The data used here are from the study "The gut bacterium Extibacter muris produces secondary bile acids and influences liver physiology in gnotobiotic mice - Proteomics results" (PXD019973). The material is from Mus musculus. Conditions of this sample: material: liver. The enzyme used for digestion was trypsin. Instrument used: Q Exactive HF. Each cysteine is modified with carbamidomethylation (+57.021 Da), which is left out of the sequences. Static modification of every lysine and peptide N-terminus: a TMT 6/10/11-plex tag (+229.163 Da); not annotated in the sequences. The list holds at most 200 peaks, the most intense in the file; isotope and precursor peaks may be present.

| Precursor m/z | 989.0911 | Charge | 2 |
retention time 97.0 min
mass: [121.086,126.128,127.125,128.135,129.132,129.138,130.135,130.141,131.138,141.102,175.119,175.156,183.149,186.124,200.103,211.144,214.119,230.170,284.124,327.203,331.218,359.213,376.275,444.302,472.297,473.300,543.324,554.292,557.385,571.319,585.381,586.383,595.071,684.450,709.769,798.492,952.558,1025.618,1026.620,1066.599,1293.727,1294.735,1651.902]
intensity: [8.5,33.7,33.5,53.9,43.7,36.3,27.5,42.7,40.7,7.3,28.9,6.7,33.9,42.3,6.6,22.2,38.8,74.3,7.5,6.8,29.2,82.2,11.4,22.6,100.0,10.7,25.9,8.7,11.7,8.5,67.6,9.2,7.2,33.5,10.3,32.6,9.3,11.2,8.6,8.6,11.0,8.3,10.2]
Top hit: ELLVNLNPIAQPLASR 0.99
PTMs: only the fixed ones
Precursor mass error: +2.8 ppm
Cleavages seen: 9 of 15
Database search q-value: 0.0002
Protein: H/ACA ribonucleoprotein complex subunit 2 (Nhp2, Q9CRB2)
Location: 26-41
Protein's organism: Mus musculus
Precursor neutral mass: 1976.168 Da
Residues the ladder does not order: P8-Q11, P12-S15
Ion assignments: [(126.128, "tag reporter"), (127.125, "tag reporter"), (128.135, "tag reporter"), (129.132, "tag reporter"), (129.138, "tag reporter"), (130.135, "tag reporter"), (130.141, "tag reporter"), (131.138, "tag reporter"), (175.119, "y1"), (183.149, "internal PI-CO"), (186.124, "internal VN-CO"), (200.103, "internal AQ"), (211.144, "internal PI"), (214.119, "internal VN"), (230.170, "intact tag"), (327.203, "internal LVN"), (331.218, "a1"), (359.213, "b1"), (444.302, "a2"), (472.297, "b2"), (473.300, "b2 isotope"), (543.324, "y5"), (557.385, "a3"), (585.381, "b3"), (586.383, "b3 isotope"), (684.450, "b4"), (798.492, "b5"), (952.558, "y9"), (1025.618, "b7"), (1026.620, "b7 isotope"), (1066.599, "y10"), (1293.727, "y12"), (1294.735, "y12 isotope")]